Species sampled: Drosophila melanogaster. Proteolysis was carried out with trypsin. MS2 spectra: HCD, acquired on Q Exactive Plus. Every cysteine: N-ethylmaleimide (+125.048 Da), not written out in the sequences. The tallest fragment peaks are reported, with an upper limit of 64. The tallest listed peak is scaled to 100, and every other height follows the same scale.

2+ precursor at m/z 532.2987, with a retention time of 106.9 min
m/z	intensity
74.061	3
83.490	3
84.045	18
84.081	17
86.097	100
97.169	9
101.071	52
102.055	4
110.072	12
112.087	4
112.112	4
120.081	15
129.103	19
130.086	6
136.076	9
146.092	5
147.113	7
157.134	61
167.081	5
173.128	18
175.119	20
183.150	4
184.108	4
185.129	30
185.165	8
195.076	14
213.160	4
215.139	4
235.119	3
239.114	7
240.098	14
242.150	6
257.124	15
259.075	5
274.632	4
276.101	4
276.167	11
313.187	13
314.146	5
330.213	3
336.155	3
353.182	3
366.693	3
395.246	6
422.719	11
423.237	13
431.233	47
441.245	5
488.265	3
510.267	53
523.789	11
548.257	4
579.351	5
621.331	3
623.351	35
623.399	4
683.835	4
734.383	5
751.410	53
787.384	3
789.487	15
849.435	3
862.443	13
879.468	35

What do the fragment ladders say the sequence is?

The neutral mass calculated from the precursor m/z 532.2987 and charge 2+ is 1062.583 Da.

y series, reading in from the C-terminus, initial value water plus a proton (19.018):
y1 175.119: +156.101 = R
y2 276.167: +101.048 = T
y3 423.237: +147.070 = F
y4 510.267: +87.030 = S
y5 623.351: +113.084 = L/I
y6 751.410: +128.059 = Q
y7 879.468: +128.058 = Q
From the last y ion up to MH+: 184.12 = maybe A + L/I; order not shown

b ladder, read from the N-terminal end, beginning with a proton (1.007):
b2 185.129: +184.122 = maybe A + L/I; order not shown
b3 313.187: +128.058 = Q
b4 441.245: +128.058 = Q

So far the sequence reads [184.122 Da]QQLSFTR, with masses in place of the unread parts. L stands for leucine or isoleucine, which have the same mass.

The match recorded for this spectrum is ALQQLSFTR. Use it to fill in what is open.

AL weighs 184.121, for the gap of 184.122.
Its calculated mass is 1062.582 Da, and the precursor gives 1062.583.

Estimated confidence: 0.99
Labelled peaks: [(74.061, "T immonium"), (84.045, "Q-NH3 immonium"), (86.097, "L/I immonium"), (101.071, "Q immonium"), (112.087, "R-NH3 immonium"), (120.081, "F immonium"), (157.134, "a2"), (175.119, "y1"), (185.129, "b2"), (242.150, "internal LQ"), (257.124, "internal QQ"), (276.167, "y2"), (313.187, "b3"), (336.155, "internal SFT"), (423.237, "y3"), (431.233, "y7-H2O++"), (441.245, "b4"), (488.265, "y8-NH3++"), (510.267, "y4"), (523.789, "parent-NH3++"), (623.351, "y5"), (734.383, "y6-NH3"), (751.410, "y6"), (862.443, "y7-NH3"), (879.468, "y7")]